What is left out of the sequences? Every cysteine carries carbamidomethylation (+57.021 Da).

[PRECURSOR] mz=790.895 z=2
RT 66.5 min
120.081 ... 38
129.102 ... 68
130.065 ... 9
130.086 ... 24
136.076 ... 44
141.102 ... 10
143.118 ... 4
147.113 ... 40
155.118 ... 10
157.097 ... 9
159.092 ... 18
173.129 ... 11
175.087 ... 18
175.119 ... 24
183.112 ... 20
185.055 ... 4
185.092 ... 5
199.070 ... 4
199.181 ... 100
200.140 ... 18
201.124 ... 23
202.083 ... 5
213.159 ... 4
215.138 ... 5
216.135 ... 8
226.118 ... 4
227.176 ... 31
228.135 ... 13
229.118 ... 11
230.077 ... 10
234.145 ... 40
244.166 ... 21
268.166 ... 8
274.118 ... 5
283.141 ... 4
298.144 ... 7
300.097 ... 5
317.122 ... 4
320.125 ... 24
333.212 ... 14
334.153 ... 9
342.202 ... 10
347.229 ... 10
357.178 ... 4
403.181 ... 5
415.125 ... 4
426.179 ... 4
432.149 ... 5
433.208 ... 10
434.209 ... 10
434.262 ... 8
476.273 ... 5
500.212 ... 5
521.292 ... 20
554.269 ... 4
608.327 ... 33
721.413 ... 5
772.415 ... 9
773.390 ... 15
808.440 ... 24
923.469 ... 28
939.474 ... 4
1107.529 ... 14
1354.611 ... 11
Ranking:
* LLDNW[Oxidation]DSLSSTVSK 0.75
Observed mass: 1579.775 Da
Fragment annotation: 147.11: y1; 234.15: y2; 333.21: y3; 434.26: y4; 521.29: y5; 608.33: y6; 721.41: y7; 808.44: y8; 923.47: y9; 1354.61: y12; 227.18: b2; 342.20: b3; 129.10: y1-H2O; 130.09: y1-NH3; 216.14: y2-H2O; 1107.53: y10-H2O; 554.27: y10-H2O++; 199.18: a2; 173.13: internal-SL-CO; 183.11: internal-SL-H2O; 201.12: internal-SL; 202.08: internal-DN-CO; 229.12: internal-LD; 230.08: internal-DN; 317.12: internal-NW[Oxidation]; 403.18: internal-DSLS; 432.15: internal-DNW[Oxidation]; 159.09: imm W

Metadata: Enzyme: trypsin. Recorded on Q Exactive.